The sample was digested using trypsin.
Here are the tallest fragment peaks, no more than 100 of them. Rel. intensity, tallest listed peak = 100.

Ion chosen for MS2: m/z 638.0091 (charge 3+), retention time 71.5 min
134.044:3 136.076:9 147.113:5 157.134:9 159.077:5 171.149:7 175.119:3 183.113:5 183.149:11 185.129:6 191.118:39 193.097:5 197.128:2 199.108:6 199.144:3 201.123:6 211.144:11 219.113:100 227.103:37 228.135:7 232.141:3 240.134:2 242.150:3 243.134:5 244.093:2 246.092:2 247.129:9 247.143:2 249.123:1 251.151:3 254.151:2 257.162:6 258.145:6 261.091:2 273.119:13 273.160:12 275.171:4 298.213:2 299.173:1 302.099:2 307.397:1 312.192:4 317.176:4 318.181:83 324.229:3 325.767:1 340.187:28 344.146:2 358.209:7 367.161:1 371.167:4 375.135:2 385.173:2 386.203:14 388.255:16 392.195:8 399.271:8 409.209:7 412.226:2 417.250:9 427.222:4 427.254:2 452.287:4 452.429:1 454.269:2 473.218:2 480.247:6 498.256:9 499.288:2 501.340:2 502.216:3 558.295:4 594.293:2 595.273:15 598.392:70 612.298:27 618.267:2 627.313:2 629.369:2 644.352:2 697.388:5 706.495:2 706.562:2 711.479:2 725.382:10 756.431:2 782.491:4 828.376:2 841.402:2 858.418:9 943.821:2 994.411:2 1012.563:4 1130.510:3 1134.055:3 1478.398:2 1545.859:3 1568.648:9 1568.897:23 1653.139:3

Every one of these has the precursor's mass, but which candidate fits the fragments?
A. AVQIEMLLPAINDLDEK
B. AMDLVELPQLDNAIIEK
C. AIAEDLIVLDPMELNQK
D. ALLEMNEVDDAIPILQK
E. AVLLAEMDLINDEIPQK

Answer: D
Matching b and y ions: 2 for A, 1 for B, 3 for C, 12 for D and 2 for E.

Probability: 0.99
Marked peaks: 147.113 [y1], 157.134 [a2], 185.129 [b2], 257.162 [y2-H2O], 258.145 [y2-NH3], 275.171 [y2], 298.213 [b3], 388.255 [y3], 427.254 [b4], 501.340 [y4], 558.295 [b5], 598.392 [y5], 711.479 [y6], 1012.563 [y9], 1130.510 [b10]